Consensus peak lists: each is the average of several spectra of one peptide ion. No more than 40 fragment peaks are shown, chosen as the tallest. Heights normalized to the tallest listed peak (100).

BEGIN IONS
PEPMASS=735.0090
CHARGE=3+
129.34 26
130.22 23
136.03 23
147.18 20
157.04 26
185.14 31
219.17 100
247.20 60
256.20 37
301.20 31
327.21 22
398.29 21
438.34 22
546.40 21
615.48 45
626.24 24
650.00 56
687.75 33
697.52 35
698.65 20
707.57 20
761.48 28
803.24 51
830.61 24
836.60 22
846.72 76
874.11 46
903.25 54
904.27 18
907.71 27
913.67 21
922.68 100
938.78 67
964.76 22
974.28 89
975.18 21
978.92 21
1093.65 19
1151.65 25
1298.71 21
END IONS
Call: FVLPSMDDFSSTDHSVHGPK, 99%
Mods: none
Calculated monoisotopic mass: 2202.0052 Da
Matched intensity: 44%
Backbone bonds with an ion: 11 of 19
Order not shown by the fragments: F1-V2, M6-D7, S10-D13, H14-V16, G18-P19
Fragment ions:
y1 147.18
a2 219.17
b2 247.20
y3 301.20
y4 438.34
y17³⁺ 615.48
y12²⁺ 650.00
y13²⁺ 707.57
y7 761.48
y15²⁺ 830.61
y16²⁺ 874.11
y17-H2O²⁺ 913.67
y17²⁺ 922.68
y18²⁺ 978.92
y11 1151.65
y12 1298.71

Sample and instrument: The material is from Zea mays. The peptide ions were fragmented by HCD. MS2 resolution: low (0.5 m/z tolerance).